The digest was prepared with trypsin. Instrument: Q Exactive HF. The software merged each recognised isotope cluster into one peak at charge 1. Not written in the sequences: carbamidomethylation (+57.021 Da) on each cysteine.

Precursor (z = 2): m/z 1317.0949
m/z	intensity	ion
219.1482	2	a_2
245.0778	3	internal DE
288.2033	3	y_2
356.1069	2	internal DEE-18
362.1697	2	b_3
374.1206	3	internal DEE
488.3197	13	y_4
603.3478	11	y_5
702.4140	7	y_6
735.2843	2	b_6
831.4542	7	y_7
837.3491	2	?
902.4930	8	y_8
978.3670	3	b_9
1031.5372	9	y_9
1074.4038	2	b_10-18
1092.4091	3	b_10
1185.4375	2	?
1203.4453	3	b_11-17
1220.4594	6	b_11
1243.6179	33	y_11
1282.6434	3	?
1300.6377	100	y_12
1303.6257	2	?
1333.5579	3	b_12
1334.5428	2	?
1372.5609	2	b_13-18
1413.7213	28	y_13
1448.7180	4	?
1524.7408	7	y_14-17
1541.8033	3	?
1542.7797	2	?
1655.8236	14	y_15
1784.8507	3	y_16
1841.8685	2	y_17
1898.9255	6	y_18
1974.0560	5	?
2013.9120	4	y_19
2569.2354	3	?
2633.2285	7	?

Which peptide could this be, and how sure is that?
FVDEEDGGENQLGPDEAEVDSLIR
Est. probability: 0.99
Competing matches: n/a

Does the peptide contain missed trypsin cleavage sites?
None present.

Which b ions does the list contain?
b3, b6, b9, b10, b11 and b12.